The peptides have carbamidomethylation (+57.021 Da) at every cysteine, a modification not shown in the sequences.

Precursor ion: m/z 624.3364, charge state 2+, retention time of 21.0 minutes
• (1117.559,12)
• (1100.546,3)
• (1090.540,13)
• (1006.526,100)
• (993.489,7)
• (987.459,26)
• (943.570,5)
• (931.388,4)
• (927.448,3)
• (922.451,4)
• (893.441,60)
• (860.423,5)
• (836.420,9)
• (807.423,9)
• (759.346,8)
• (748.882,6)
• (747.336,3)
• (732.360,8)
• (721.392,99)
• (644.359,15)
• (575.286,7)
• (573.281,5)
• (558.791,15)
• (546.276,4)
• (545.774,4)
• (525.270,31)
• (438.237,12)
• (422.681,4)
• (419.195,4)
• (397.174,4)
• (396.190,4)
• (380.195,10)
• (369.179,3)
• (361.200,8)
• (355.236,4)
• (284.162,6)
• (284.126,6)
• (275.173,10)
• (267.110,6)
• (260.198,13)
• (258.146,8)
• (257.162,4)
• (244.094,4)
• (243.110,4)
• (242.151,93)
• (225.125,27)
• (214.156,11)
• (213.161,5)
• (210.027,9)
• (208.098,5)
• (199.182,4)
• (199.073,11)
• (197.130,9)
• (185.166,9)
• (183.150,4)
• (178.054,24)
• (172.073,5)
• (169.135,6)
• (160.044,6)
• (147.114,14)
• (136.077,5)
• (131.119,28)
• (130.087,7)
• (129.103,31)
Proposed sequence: IQIGDPVSYQK
How sure: high, 99%
Runners-up: n/a
Modifications: none; Elemental formula: C56H90N14O18; Precursor mass error: +2.0 ppm; Protein match: Threonine synthase (KsCSTR_15440, Q1Q1K9); Position in protein: 318-328; Residues the ladder does not order: I1-Q2, P6-V7
Annotation: 129.103 y1-H2O, 130.087 y1-NH3, 136.077 Imm-Y, 147.114 y1, 169.135 int. PV-CO, 197.130 int. PV, 214.156 a2, 225.125 b2-NH3, 242.151 b2, 257.162 y2-H2O, 258.146 y2-NH3, 275.173 y2, 284.162 int. PVS, 355.236 b3, 361.200 y6²⁺, 369.179 int. GDPV, 438.237 y3, 525.270 y4, 558.791 y10-H2O²⁺, 575.286 int. PVSYQ, 721.392 y6, 836.420 y7, 893.441 y8, 1006.526 y9, 1117.559 y10-NH3

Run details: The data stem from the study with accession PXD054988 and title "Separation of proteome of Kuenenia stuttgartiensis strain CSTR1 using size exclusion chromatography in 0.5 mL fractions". The sample comes from Candidatus Kuenenia stuttgartensis. The sample: run type: fraction series; strain: CSTR1; material: cell extract; extract: size exclusion fraction F17 (0.5 mL); fraction: F17. The proteins were cleaved with trypsin. MS/MS on Orbitrap Fusion, fragmentation by HCD.